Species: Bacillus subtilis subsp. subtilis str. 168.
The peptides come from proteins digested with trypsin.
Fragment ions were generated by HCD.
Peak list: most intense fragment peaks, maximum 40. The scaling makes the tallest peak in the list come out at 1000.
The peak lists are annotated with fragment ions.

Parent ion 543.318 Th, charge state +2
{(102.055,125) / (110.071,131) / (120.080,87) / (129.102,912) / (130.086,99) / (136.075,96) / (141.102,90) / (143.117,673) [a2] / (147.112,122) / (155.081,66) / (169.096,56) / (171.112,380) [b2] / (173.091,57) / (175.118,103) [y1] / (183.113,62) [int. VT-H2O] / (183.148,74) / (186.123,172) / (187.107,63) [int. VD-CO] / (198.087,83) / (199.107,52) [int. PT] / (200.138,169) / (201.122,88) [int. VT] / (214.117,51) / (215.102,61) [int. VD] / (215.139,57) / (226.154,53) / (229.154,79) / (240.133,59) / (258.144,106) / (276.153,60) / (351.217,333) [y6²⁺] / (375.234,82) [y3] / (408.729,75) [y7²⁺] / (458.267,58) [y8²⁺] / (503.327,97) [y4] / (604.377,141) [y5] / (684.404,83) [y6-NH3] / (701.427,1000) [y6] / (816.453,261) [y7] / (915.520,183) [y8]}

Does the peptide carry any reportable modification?
No modifications to list.

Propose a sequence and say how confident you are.
GIVDPTKVTR
Confidence: very strong

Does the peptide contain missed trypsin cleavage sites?
1 missed: after K7.

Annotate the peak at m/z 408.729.
The ion y7²⁺ gives the peak at m/z 408.729; it corresponds to the last 7 residues (DPTKVTR), charge 2+.